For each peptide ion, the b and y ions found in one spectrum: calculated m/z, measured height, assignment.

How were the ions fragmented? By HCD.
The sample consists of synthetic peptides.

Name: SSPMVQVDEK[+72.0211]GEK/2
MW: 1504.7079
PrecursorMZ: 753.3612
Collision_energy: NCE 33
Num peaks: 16
147.113 100 y1
175.071 5 b2
272.124 10 b3
276.155 6 y2
333.177 12 y3
403.165 13 b4
533.293 11 y4
662.336 11 y5
666.329 37 y11++
777.362 42 y6
876.431 37 y7
1004.490 64 y8
1103.558 73 y9
1234.598 23 y10
1331.651 8 y11
1359.610 16 b12

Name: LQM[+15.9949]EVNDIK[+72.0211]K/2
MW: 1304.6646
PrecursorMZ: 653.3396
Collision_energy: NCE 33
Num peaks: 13
147.113 75 y1
242.150 75 b2
347.229 100 y2
389.185 16 b3
460.313 60 y3
518.228 5 b4
575.340 24 y4
580.287 7 b9++
596.798 7 y9++
689.383 53 y5
788.451 47 y6
917.494 38 y7
1064.529 80 y8

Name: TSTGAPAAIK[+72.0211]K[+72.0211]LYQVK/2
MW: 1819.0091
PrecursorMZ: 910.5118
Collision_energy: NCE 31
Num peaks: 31
147.113 34 y1
189.087 14 b2
246.181 32 y2
290.135 5 b3
347.156 12 b4
374.240 27 y3
418.193 19 b5
515.246 3 b6
537.303 35 y4
586.283 4 b7
642.364 2 b12++
650.387 25 y5
657.320 6 b8
701.919 47 y11++
765.948 1 y13++
770.404 3 b9
816.472 1 y14++
850.503 33 y6
859.988 1 y15++
970.520 1 b10
1050.619 42 y7
1163.703 36 y8
1170.636 1 b11
1234.741 28 y9
1283.721 1 b12
1305.778 9 y10
1402.830 100 y11
1446.784 1 b13
1473.868 4 y12
1530.889 7 y13
1631.937 1 y14

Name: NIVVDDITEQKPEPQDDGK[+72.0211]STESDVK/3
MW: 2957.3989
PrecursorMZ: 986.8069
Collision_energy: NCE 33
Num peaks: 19
147.113 9 y1
228.134 100 b2
246.181 25 y2
327.203 64 b3
448.240 15 y4
678.330 9 y6
739.336 13 y13++
765.362 16 y7
1022.500 28 y9
1095.506 21 y19++
1137.527 22 y10
1152.048 8 y20++
1209.561 10 y21++
1252.554 12 y11
1267.075 10 y22++
1316.609 8 y23++
1366.143 18 y24++
1477.665 23 y13
1703.761 39 y15

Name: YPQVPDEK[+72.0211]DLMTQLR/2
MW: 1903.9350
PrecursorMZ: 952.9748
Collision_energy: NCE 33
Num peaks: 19
175.119 9 y1
261.123 7 b2
288.203 2 y2
389.182 27 b3
416.262 1 y3
488.250 15 b4
517.309 4 y4
648.350 5 y5
709.353 8 y11++
758.887 2 y12++
761.434 16 y6
871.443 2 y14++
876.461 6 y7
1076.577 6 y8
1205.620 13 y9
1320.646 5 y10
1417.699 100 y11
1516.768 9 y12
1644.826 3 y13

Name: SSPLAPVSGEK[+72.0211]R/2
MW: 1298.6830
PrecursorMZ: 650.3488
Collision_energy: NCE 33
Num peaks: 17
175.071 1 b2
175.119 7 y1
272.124 3 b3
375.235 4 y2
385.208 5 b4
422.730 6 y7++
456.245 4 b5
458.248 3 y8++
514.790 5 y9++
561.299 4 y4
563.317 5 y10++
648.331 8 y5
747.400 5 y6
844.452 100 y7
915.489 29 y8
1028.573 7 y9
1125.626 3 y10